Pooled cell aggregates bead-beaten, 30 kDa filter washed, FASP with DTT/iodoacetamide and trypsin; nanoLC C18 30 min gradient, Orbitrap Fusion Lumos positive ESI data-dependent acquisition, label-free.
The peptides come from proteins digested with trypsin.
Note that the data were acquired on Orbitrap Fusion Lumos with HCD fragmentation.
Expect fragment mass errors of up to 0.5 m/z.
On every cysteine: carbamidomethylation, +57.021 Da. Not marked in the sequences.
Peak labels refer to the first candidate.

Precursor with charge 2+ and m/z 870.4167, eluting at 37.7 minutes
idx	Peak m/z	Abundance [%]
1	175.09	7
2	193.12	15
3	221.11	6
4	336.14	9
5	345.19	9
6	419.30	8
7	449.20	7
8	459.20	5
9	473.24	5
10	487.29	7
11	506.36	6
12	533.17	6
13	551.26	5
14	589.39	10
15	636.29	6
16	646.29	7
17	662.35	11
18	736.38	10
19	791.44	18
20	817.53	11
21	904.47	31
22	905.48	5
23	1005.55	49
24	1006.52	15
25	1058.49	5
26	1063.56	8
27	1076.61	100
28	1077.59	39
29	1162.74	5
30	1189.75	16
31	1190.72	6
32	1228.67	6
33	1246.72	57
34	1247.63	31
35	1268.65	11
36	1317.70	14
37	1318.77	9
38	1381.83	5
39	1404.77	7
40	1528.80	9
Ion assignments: 175.09 (y1 +R), 419.30 (y3 +MI), 662.35 (y5 +NE), 791.44 (y6 +E), 904.47 (y7 +L), 1005.55 (y8 +T), 1076.61 (y9 +A), 1189.75 (y10 +I), 1246.72 (y11 +G), 1317.70 (y12 +A), 1404.77 (y13 +S), 221.11 (b2 +GY), 336.14 (b3 +D), 551.26 (b6 +SAG), 1058.49 (y9-H2O), 1228.67 (y11-H2O), 533.17 (b6-H2O), 646.29 (b7-H2O), 193.12 (a2), 636.29 (a7), 905.48 (y7 isotope), 1006.52 (y8 isotope), 1077.59 (y9 isotope), 1190.72 (y10 isotope), 1247.63 (y11 isotope), 1318.77 (y12 isotope)
Peptide: GYDSAGIATLENEMIR
Certainty: 99%
Close rivals: -
Modifications: none
Chemical formula: C73H118N20O27S
Calculated mass: 1738.8196 Da
Precursor error: -0.4 ppm
Observed mass: 1738.819 Da
Residues whose order the peaks leave open: G1-Y2, N12-E13, M14-I15